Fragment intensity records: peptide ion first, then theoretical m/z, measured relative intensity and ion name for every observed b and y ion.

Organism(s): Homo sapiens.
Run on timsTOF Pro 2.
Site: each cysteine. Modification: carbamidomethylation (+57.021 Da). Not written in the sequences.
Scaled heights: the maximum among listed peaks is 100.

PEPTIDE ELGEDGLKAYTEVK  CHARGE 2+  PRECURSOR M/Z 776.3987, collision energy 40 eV
moz: 243.134 height: 75 id: b2
moz: 246.181 height: 26 id: y2
moz: 300.155 height: 100 id: b3
moz: 429.198 height: 46 id: b4
moz: 476.271 height: 52 id: y4
moz: 544.225 height: 32 id: b5
moz: 601.246 height: 36 id: b6
moz: 639.335 height: 20 id: y5
moz: 710.372 height: 32 id: y6
moz: 714.330 height: 39 id: b7
moz: 838.467 height: 31 id: y7
moz: 842.425 height: 54 id: b8
moz: 913.463 height: 71 id: b9
moz: 1008.572 height: 42 id: y9
moz: 1076.526 height: 11 id: b10
moz: 1123.599 height: 33 id: y10
moz: 1177.573 height: 12 id: b11
moz: 1306.616 height: 14 id: b12
moz: 1309.663 height: 41 id: y12
moz: 1405.685 height: 21 id: b13

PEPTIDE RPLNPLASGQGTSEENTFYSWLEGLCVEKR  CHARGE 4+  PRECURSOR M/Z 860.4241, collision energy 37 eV
moz: 289.674 height: 70 id: b5 2+
moz: 303.214 height: 85 id: y2
moz: 346.216 height: 13 id: b6 2+
moz: 367.245 height: 54 id: b3
moz: 381.735 height: 46 id: b7 2+
moz: 425.251 height: 33 id: b8 2+
moz: 431.234 height: 14 id: y7 2+
moz: 432.257 height: 25 id: y3
moz: 453.761 height: 13 id: b9 2+
moz: 481.288 height: 100 id: b4
moz: 517.791 height: 45 id: b10 2+
moz: 531.325 height: 32 id: y4
moz: 546.301 height: 37 id: b11 2+
moz: 552.298 height: 42 id: y9 2+
moz: 596.825 height: 18 id: b12 2+
moz: 640.341 height: 13 id: b13 2+
moz: 691.356 height: 15 id: y5
moz: 691.425 height: 54 id: b6
moz: 762.462 height: 37 id: b7
moz: 770.385 height: 17 id: y12 2+
moz: 804.440 height: 12 id: y6
moz: 849.494 height: 6 id: b8
moz: 861.461 height: 27 id: y7
moz: 894.443 height: 34 id: y14 2+
moz: 906.516 height: 31 id: b9
moz: 951.464 height: 35 id: y15 2+
moz: 990.504 height: 34 id: y8
moz: 1015.986 height: 21 id: y16 2+
moz: 1034.574 height: 6 id: b10
moz: 1080.507 height: 24 id: y17 2+
moz: 1091.596 height: 7 id: b11
moz: 1103.588 height: 50 id: y9
moz: 1124.023 height: 23 id: y18 2+
moz: 1174.547 height: 14 id: y19 2+
moz: 1203.057 height: 43 id: y20 2+
moz: 1279.675 height: 12 id: b13
moz: 1289.667 height: 12 id: y10
moz: 1295.598 height: 6 id: y22 2+
moz: 1339.114 height: 21 id: y23 2+
moz: 1374.632 height: 6 id: y24 2+
moz: 1376.699 height: 30 id: y11
moz: 1539.762 height: 7 id: y12

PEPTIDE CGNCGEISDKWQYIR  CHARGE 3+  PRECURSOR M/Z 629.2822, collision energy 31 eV
moz: 332.102 height: 67 id: b3
moz: 451.266 height: 84 id: y3
moz: 492.133 height: 41 id: b4
moz: 548.283 height: 28 id: y8 2+
moz: 549.154 height: 68 id: b5
moz: 579.325 height: 100 id: y4
moz: 604.825 height: 71 id: y9 2+
moz: 669.346 height: 55 id: y10 2+
moz: 678.197 height: 45 id: b6
moz: 697.857 height: 92 id: y11 2+
moz: 765.404 height: 78 id: y5
moz: 777.872 height: 32 id: y12 2+
moz: 834.894 height: 43 id: y13 2+
moz: 893.499 height: 72 id: y6
moz: 1008.526 height: 14 id: y7
moz: 1095.558 height: 43 id: y8
moz: 1208.642 height: 32 id: y9
moz: 1394.706 height: 28 id: y11

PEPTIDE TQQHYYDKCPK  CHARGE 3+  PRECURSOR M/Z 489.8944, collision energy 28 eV
moz: 230.114 height: 77 id: b2
moz: 244.166 height: 18 id: y2
moz: 404.196 height: 61 id: y3
moz: 532.291 height: 70 id: y4
moz: 532.743 height: 8 id: b8 2+
moz: 555.755 height: 100 id: y8 2+
moz: 647.318 height: 35 id: y5
moz: 810.381 height: 17 id: y6
moz: 973.445 height: 55 id: y7
moz: 1110.504 height: 9 id: y8

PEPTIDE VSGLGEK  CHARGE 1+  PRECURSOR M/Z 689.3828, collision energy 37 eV
moz: 187.108 height: 56 id: b2
moz: 276.155 height: 73 id: y2
moz: 333.177 height: 67 id: y3
moz: 357.213 height: 72 id: b4
moz: 414.235 height: 52 id: b5
moz: 446.261 height: 100 id: y4
moz: 503.282 height: 69 id: y5
moz: 543.277 height: 55 id: b6
moz: 590.314 height: 28 id: y6

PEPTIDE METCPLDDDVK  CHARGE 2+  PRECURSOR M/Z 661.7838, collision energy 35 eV
moz: 246.181 height: 43 id: y2
moz: 261.090 height: 87 id: b2
moz: 362.138 height: 46 id: b3
moz: 476.235 height: 67 id: y4
moz: 522.169 height: 10 id: b4
moz: 591.262 height: 37 id: y5
moz: 704.346 height: 21 id: y6
moz: 801.399 height: 100 id: y7
moz: 961.430 height: 53 id: y8
moz: 1062.477 height: 93 id: y9
moz: 1191.520 height: 44 id: y10

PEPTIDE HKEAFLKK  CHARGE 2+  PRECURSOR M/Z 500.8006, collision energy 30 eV
moz: 275.208 height: 55 id: y2
moz: 466.241 height: 93 id: b4
moz: 606.397 height: 27 id: y5
moz: 613.309 height: 100 id: b5
moz: 726.393 height: 12 id: b6
moz: 735.440 height: 33 id: y6
moz: 854.488 height: 12 id: b7
moz: 863.535 height: 43 id: y7

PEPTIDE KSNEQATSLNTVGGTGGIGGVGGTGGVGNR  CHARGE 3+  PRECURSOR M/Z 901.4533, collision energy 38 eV
moz: 346.183 height: 90 id: y3
moz: 459.220 height: 17 id: b4
moz: 502.273 height: 72 id: y5
moz: 550.794 height: 84 id: y13 2+
moz: 559.295 height: 52 id: y6
moz: 579.305 height: 22 id: y14 2+
moz: 587.789 height: 78 id: b11 2+
moz: 658.315 height: 14 id: b6
moz: 660.342 height: 39 id: y7
moz: 715.361 height: 100 id: y18 2+
moz: 717.364 height: 36 id: y8
moz: 774.385 height: 93 id: y9
moz: 801.890 height: 52 id: b17 2+
moz: 873.454 height: 32 id: y10
moz: 930.475 height: 48 id: y11
moz: 972.498 height: 65 id: y23 2+
moz: 987.497 height: 33 id: y12
moz: 993.498 height: 72 id: b22 2+
moz: 1157.602 height: 16 id: y14
moz: 1174.570 height: 17 id: b11
moz: 1214.624 height: 57 id: y15
moz: 1273.638 height: 96 id: b12
moz: 1429.714 height: 36 id: y18
moz: 1545.750 height: 41 id: b16

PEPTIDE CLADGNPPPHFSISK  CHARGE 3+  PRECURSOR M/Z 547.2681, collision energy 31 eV
moz: 234.145 height: 53 id: y2
moz: 345.159 height: 96 id: b3
moz: 359.698 height: 83 id: y6 2+
moz: 408.224 height: 48 id: y7 2+
moz: 434.261 height: 51 id: y4
moz: 456.751 height: 77 id: y8 2+
moz: 460.186 height: 10 id: b4
moz: 505.277 height: 43 id: y9 2+
moz: 517.208 height: 43 id: b5
moz: 562.298 height: 31 id: y10 2+
moz: 581.329 height: 49 id: y5
moz: 631.250 height: 55 id: b6
moz: 718.388 height: 40 id: y6
moz: 815.441 height: 63 id: y7
moz: 912.494 height: 20 id: y8
moz: 1009.547 height: 100 id: y9

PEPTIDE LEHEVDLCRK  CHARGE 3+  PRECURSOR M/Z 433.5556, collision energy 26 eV
moz: 303.214 height: 29 id: y2
moz: 380.193 height: 100 id: b3
moz: 463.245 height: 70 id: y3
moz: 528.766 height: 93 id: y8 2+
moz: 576.329 height: 84 id: y4
moz: 608.304 height: 33 id: b5
moz: 691.356 height: 54 id: y5
moz: 790.424 height: 72 id: y6
moz: 919.467 height: 35 id: y7